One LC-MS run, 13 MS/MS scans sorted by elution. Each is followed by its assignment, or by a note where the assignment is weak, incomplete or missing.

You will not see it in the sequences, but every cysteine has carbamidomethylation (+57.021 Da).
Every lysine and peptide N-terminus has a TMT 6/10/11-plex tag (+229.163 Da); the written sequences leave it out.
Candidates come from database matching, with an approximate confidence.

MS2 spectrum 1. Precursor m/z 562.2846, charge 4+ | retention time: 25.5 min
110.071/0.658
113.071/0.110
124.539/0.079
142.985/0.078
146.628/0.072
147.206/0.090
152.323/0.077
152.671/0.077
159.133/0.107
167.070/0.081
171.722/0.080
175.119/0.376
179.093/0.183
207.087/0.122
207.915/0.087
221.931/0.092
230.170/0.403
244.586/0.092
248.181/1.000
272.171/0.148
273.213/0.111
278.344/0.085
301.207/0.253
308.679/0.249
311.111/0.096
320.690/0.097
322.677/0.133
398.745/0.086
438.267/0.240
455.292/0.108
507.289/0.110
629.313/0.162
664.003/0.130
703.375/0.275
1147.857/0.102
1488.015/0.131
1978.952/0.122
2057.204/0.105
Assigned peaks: none made
Candidate: not identified

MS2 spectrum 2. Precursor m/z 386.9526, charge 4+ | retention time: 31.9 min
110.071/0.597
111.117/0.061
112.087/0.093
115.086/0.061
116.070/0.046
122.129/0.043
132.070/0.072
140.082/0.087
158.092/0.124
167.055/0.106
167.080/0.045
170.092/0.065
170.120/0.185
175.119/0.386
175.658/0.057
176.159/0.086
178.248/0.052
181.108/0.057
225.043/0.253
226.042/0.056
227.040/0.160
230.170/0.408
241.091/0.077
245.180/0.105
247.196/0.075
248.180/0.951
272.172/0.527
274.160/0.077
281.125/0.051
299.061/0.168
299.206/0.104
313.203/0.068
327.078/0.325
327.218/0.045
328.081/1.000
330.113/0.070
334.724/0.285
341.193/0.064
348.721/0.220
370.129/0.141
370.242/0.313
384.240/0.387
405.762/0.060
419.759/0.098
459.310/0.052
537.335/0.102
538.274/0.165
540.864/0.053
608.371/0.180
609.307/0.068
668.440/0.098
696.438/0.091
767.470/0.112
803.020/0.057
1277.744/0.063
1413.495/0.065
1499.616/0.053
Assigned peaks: none made
Candidate: not identified

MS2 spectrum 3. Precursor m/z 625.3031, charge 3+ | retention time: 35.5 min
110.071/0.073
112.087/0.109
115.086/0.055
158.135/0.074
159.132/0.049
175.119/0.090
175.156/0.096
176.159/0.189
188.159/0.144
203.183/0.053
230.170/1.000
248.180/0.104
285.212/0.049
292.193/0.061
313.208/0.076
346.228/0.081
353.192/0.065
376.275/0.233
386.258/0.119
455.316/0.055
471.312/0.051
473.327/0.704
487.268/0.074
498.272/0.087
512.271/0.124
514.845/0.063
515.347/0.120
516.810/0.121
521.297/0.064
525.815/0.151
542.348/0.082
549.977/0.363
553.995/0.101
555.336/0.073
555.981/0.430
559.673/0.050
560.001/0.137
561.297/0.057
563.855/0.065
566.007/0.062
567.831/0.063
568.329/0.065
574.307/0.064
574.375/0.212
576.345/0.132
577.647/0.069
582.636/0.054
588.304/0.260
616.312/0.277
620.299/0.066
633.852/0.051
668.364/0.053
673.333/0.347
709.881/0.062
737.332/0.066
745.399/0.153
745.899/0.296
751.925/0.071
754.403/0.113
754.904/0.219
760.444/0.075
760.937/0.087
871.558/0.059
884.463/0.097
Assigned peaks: none made
Candidate: none found

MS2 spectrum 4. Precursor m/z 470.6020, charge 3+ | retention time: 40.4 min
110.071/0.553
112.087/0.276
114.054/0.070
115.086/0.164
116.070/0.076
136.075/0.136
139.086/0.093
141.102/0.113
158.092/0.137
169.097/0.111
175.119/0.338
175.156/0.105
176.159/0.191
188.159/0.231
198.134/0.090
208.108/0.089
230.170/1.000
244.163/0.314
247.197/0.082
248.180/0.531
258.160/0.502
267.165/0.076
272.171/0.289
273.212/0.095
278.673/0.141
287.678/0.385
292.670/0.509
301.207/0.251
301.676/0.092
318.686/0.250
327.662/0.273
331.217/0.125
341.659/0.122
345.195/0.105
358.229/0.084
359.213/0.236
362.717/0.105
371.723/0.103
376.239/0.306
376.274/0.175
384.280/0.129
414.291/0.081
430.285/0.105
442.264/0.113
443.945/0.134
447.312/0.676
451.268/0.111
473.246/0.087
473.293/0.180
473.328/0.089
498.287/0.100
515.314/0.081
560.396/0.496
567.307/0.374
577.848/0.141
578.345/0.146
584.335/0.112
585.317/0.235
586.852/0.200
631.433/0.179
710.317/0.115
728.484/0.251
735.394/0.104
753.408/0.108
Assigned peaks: 112.087 = immonium R-NH3 | 158.092 = y1-NH3 | 175.119 = y1 | 230.170 = tag ion | 244.163 = y3++ | 278.673 = y4-H3PO4++ | 327.662 = y4++ | 331.217 = y2 | 430.285 = b2 | 473.328 = a3
Candidate: SLAALAS[Phospho]RRR, probability 35% / QM[Oxidation]LVDMAK, probability 5% / something else, probability 60%
More than one sequence is compatible with the scan.

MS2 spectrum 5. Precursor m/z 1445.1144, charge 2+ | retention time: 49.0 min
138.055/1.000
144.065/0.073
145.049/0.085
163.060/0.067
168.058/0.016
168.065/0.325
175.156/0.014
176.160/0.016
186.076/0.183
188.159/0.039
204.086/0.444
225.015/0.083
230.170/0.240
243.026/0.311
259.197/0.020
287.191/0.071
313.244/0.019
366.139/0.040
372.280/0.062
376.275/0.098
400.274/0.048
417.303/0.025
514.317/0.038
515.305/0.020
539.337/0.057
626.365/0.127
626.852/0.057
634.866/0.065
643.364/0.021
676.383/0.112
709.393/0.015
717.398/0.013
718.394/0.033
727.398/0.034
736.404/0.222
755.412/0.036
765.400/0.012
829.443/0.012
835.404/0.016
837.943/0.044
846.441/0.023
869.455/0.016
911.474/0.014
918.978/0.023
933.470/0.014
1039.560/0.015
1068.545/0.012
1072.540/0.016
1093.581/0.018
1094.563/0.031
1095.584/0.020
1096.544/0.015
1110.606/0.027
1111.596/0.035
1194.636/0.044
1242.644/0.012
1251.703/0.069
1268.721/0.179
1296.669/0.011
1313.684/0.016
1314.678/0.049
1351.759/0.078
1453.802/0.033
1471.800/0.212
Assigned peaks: none made
Candidate: no peptide assigned

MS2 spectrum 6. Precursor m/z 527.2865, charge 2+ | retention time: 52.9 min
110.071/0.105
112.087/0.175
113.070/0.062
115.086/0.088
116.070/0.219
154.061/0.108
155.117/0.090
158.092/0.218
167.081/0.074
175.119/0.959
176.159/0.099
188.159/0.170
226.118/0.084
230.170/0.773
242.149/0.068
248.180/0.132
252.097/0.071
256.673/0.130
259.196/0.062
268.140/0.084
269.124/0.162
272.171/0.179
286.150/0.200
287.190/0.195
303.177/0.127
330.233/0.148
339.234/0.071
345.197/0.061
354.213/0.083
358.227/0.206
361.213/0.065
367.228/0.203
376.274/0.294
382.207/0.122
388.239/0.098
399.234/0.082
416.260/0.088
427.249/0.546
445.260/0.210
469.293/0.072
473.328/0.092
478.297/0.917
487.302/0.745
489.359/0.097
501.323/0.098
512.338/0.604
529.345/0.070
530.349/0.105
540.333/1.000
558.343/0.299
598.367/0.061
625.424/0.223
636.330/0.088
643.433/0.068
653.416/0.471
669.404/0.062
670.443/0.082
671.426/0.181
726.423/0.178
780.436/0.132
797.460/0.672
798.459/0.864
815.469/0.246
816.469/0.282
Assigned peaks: 112.087 = immonium R-NH3 | 158.092 = y1-NH3 | 175.119 = y1 | 230.170 = tag ion | 259.196 = a1 | 286.150 = y2-NH3 | 287.190 = b1 | 303.177 = y2 | 330.233 = a2 | 358.227 = b2 | 399.234 = y3-NH3 | 416.260 = y3 | 427.249 = b3-H3PO4 | 478.297 = precursor-H3PO4++ | 529.345 = y4 | 540.333 = b4-H3PO4 | 598.367 = y5-H3PO4 | 653.416 = b5-H3PO4 | 669.404 = y6-H3PO4
Candidate: GAS[Phospho]LLQR, probability 95%
Elemental formula: C39[13C]4H78N12[15N]O15P | Order taken from the database: none

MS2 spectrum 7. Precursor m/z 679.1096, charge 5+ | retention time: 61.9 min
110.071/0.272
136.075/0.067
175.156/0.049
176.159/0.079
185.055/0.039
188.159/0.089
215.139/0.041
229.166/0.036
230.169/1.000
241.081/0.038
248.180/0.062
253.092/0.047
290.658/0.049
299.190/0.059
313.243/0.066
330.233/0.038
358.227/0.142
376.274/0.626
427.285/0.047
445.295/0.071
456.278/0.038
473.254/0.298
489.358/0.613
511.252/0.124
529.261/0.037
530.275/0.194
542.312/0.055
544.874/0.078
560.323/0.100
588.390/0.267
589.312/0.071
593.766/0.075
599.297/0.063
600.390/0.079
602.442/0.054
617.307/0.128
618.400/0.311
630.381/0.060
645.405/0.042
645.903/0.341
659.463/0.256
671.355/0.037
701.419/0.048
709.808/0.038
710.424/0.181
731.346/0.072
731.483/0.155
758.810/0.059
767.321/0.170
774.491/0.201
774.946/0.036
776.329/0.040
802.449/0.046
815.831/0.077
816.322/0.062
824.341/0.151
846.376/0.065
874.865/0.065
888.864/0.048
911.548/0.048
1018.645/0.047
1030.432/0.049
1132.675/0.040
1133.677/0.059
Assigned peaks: none made
Candidate: unknown

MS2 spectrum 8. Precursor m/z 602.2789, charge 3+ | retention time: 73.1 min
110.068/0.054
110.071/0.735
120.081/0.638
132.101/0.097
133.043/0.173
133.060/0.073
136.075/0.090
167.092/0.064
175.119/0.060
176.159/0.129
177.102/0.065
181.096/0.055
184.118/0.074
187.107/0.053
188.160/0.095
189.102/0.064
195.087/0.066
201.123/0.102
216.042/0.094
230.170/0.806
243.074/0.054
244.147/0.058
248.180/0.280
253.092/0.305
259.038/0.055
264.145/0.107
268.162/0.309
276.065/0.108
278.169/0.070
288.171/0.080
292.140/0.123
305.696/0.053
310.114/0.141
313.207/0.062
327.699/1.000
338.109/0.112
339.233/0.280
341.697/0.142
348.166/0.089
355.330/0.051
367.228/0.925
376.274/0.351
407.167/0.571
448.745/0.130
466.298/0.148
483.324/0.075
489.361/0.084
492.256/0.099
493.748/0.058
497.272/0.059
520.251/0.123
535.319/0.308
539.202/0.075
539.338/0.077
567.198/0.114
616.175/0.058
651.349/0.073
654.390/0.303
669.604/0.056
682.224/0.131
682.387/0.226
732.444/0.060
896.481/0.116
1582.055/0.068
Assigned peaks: none made
Candidate: unassigned

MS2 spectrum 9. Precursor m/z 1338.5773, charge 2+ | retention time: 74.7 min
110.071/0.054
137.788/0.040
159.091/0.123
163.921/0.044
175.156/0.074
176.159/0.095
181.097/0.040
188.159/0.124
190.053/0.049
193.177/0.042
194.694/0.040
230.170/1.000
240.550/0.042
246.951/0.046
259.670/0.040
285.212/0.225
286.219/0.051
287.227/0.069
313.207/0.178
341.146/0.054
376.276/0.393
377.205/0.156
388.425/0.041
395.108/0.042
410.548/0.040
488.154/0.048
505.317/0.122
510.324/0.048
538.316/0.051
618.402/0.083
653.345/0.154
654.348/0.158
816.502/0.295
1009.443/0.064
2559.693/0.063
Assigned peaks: none made
Candidate: unidentified

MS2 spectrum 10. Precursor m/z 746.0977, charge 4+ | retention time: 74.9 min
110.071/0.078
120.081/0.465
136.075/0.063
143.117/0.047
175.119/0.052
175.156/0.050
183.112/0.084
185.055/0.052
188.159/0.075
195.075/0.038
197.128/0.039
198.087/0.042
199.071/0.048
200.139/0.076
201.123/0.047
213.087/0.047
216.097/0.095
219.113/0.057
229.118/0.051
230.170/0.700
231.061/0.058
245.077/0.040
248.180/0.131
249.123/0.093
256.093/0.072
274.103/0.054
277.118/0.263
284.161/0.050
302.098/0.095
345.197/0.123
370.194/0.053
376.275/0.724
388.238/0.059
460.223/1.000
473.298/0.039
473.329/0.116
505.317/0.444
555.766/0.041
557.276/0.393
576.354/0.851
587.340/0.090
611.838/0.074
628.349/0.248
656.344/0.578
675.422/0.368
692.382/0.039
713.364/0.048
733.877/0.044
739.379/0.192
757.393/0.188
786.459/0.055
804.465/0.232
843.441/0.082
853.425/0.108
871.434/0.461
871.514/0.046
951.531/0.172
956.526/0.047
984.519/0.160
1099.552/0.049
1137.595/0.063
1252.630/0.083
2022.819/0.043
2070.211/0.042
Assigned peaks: none made
Candidate: no confident match

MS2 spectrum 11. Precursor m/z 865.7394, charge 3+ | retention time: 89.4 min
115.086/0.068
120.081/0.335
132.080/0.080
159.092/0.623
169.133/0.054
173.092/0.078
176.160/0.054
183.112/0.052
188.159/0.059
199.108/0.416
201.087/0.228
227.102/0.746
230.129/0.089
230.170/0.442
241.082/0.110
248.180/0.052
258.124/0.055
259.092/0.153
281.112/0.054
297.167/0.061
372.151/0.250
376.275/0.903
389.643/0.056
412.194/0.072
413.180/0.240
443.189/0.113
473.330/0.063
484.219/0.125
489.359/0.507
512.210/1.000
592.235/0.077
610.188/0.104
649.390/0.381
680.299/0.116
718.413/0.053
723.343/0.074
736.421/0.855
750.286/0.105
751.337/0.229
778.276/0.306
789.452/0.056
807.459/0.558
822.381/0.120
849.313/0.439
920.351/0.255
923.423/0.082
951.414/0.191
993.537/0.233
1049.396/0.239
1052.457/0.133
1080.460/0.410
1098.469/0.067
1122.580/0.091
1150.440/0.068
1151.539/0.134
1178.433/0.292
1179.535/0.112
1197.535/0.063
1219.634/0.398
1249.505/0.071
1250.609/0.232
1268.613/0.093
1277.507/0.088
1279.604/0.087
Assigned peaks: none made
Candidate: none found

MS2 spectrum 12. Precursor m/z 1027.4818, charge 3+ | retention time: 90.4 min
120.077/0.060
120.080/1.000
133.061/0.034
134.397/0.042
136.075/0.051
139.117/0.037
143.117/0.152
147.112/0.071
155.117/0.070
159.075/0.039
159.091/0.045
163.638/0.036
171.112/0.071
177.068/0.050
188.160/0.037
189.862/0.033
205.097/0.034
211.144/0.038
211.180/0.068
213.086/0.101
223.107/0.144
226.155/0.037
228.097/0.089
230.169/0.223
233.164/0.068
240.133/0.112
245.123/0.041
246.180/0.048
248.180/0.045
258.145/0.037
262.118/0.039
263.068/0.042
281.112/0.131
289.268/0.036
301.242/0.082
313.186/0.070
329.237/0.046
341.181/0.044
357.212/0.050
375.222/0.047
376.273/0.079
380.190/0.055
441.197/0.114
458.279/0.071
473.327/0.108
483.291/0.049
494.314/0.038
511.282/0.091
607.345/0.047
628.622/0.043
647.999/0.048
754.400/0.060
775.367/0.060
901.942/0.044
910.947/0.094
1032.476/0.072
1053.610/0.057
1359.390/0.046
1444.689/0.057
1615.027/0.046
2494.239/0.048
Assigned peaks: none made
Candidate: unknown

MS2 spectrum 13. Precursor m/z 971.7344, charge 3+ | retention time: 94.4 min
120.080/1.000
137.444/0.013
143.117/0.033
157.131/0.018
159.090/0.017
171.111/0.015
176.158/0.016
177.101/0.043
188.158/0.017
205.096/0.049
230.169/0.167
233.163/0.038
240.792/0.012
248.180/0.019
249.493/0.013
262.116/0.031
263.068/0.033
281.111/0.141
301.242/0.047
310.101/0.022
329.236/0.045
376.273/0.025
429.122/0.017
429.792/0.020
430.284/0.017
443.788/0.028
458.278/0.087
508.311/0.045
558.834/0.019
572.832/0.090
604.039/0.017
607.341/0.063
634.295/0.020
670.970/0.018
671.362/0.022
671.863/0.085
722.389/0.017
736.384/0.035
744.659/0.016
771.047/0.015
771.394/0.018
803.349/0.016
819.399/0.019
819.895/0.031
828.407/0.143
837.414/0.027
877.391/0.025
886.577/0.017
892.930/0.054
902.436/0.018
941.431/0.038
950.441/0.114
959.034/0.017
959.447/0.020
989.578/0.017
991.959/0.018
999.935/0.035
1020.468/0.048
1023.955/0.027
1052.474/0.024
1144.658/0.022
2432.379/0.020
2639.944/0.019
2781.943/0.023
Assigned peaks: none made
Candidate: unidentified

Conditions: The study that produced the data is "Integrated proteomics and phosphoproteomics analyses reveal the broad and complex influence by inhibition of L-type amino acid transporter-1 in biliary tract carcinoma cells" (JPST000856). Source organism: Homo sapiens. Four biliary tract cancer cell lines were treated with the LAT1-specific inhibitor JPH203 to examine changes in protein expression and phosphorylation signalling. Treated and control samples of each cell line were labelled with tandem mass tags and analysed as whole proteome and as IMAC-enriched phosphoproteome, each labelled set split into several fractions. Cells treated with JPH203 for 1 day; proteins digested, TMT-labelled, phosphopeptides enriched by immobilized metal affinity chromatography (IMAC) or whole proteome analysed; fractionated; LC-MS/MS on Q Exactive with MS2-based TMT quantitation. Recorded for this sample: strain: KKU-100; material: biliary tract cancer cells; extract: IMAC phosphopeptide enrichment. The proteins underwent trypsin digestion. Spectra were acquired on Q Exactive.